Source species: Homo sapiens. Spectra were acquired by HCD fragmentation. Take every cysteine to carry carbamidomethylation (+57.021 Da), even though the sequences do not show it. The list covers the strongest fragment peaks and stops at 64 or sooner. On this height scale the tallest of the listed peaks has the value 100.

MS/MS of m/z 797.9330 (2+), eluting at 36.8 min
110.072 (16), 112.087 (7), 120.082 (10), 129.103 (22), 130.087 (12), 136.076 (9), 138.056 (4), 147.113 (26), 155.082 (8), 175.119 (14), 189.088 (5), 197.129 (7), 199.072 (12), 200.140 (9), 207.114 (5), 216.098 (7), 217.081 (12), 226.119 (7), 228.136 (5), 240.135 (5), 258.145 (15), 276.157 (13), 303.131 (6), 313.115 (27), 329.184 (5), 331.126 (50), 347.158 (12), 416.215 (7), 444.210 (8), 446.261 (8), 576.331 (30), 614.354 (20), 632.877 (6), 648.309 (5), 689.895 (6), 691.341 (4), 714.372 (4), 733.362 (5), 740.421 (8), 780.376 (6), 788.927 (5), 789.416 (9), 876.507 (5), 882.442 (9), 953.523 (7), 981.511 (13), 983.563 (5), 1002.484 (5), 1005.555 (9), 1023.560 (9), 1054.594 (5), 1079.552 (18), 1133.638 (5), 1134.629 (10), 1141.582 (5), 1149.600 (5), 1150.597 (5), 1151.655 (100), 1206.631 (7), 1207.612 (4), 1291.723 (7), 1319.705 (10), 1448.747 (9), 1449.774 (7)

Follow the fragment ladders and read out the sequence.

The 2+ precursor at m/z 797.9330 corresponds to a neutral mass of 1593.851 Da.

y ladder from the C-terminus, baseline water + proton = 19.018:
y1 147.113: +128.095 = K
y2 276.157: +129.044 = E
y4 446.261: +170.104 = possibly A + V, or G + L/I (order not shown)
y6 614.354: +168.093 = possibly A + P (order not shown)
y ion 983.563: +369.209 = a gap (residues unknown)
y ion 1054.594: +71.031 = A
y ion 1151.655: +97.061 = P
From the end of the y ladder to the whole peptide (MH+): 443.20 = a gap (residues unknown)

b ions, from the N-terminus, starting at a proton (1.007):
b2 217.081: +216.074 = possibly D + T, or E + S (order not shown)
b3 331.126: +114.045 = N
b4 444.210: +113.084 = L/I
b ion 882.442: +438.232 = a gap (residues unknown)
b ion 981.511: +99.069 = V
b ion 1149.600: +168.089 = possibly A + P (order not shown)
b ion 1206.631: +57.031 = G
b ion 1319.705: +113.074 = L/I
b ion 1448.747: +129.042 = E
Step from the final b ion to the whole peptide (MH+ - H2O): 128.10 = K

From b 882.442, y 983.563 and the neutral mass: 270.14 = possibly N + R (order not shown)

That gives [gap 216.074]NLPA[gap 270.14]V[gap 168.089]GLEK; these steps do not settle the rest. Read L as L or I.

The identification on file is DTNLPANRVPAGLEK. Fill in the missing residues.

216.074: DT, 216.075 by calculation
270.14: NR, 270.144 by calculation
168.089: PA, 168.090 by calculation
Calculated mass 1593.847 Da; observed 1593.851 Da.

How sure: 99%
Peaks accounted for:
| m/z | ion |
|---|---|
| 147.113 | y1 |
| 276.157 | y2 |
| 446.261 | y4 |
| 614.354 | y6 |
| 983.563 | y9 |
| 1054.594 | y10 |
| 1151.655 | y11 |
| 576.331 | y11++ |
| 632.877 | y12++ |
| 689.895 | y13++ |
| 740.421 | y14++ |
| 217.081 | b2 |
| 331.126 | b3 |
| 444.210 | b4 |
| 882.442 | b8 |
| 981.511 | b9 |
| 1149.600 | b11 |
| 1206.631 | b12 |
| 1319.705 | b13 |
| 1448.747 | b14 |
| 129.103 | y1-H2O |
| 130.087 | y1-NH3 |
| 258.145 | y2-H2O |
| 1133.638 | y11-H2O |
| 1134.629 | y11-NH3 |
| 199.072 | b2-H2O |
| 313.115 | b3-H2O |
| 189.088 | a2 |
| 303.131 | a3 |
| 416.215 | a4 |
| 953.523 | a9 |
| 788.927 | parent-H2O++ |
| 789.416 | parent-NH3++ |
| 197.129 | int. VP |
| 200.140 | int. NL-CO |
| 216.098 | int. TN |
| 226.119 | int. PAG |
| 228.136 | int. NL |
| 329.184 | int. TNL |
| 112.087 | imm R-NH3 |
| 1150.597 | b11 13C |